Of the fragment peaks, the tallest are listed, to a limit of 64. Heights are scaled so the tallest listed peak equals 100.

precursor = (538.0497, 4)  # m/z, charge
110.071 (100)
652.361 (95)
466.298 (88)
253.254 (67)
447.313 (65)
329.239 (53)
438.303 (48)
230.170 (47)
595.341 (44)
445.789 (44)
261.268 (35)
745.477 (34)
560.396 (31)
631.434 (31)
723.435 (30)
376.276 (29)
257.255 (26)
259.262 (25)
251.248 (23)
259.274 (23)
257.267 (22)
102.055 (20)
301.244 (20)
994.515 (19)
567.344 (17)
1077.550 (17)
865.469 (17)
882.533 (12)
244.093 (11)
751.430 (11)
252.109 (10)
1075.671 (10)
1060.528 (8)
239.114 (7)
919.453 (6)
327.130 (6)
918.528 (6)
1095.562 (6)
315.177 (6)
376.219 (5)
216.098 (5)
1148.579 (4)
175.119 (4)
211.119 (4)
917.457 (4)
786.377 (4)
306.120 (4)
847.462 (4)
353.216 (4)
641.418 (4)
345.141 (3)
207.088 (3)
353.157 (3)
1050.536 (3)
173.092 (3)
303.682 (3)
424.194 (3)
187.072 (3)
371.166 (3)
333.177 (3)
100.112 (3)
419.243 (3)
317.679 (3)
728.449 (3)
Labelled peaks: imm E 102.055, imm H 110.071, internal-TA 173.092, internal-EG 187.072, internal-TH-28 211.119, internal-NE-28 216.098, tag ion 230.170, internal-TH 239.114, internal-NE 244.093, internal-HN 252.109, a1 301.244, b4-18^2 317.679, internal-NET-18 327.130, b1 329.239, internal-NET 345.141, internal-THN 353.157, b5^2 376.219, y1 376.276, internal-ATHN 424.194, a2 438.303, y2 447.313, b2 466.298, y3 560.396, a3 567.344, b3 595.341, y4 631.434, b4 652.361, a5 723.435, y5-17 728.449, y5 745.477, b5 751.430, b6-18 847.462, b6 865.469, y6 882.533, b7 994.515, b8-18 1077.550, b8 1095.562, b9-18 1148.579
Proposed sequence: (+229.16)-VHEGVNETATHNALAK(+229.16) [confident]
PTMs: a TMT 6/10/11-plex tag on the N-terminus and a TMT 6/10/11-plex tag on K16; Precursor mass error: +0.2 ppm; Matched intensity: 73%; Bonds covered: 14 of 15; Organism: Mytilus galloprovincialis

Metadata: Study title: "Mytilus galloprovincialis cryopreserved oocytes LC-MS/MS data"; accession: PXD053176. The origin of the sample is Mytilus galloprovincialis. Proteins were proteolysed with trypsin. What were the spectra measured on? LTQ Orbitrap Elite.